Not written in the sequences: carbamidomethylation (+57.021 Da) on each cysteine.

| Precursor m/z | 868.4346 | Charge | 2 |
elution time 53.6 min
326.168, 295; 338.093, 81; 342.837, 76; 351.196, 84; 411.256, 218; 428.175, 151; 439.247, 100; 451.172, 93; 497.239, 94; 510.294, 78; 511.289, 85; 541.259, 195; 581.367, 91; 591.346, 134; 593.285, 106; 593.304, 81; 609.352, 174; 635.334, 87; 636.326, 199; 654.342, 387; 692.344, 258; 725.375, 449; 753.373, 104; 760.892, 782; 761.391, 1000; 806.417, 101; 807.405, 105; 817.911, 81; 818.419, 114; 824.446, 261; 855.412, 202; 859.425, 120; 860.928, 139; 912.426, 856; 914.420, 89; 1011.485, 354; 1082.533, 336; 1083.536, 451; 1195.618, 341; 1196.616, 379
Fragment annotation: 326.168 int. PDL, 351.196 y3, 428.175 b4, 541.259 b5, 609.352 int. PDLLAV, 635.334 y5, 636.326 b6-H2O, 654.342 b6, 692.344 y6, 725.375 b7, 760.892 y14(2+), 761.391 y14(2+)+i, 807.405 b8-NH3, 817.911 y15(2+), 818.419 y15(2+)+i, 824.446 b8, 855.412 y7, 859.425 precursor-H2O(2+), 912.426 y8, 1011.485 y9, 1082.533 y10, 1083.536 b11-H2O, 1195.618 y11, 1196.616 y11+i
Shortlist:
1. TNPDLLAVGYGHFGFK (confident)
Monoisotopic mass: 1734.8730 Da
Error: -10.5 ppm
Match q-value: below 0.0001
Measured neutral mass: 1734.855 Da
Stretches of unproven order: P3-D4, H12-F13, G14-K16

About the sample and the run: Experimental condition: organism: Macaca fascicularis; material: sperm. The peptides come from proteins digested with trypsin. The measurements were made on timsTOF Pro.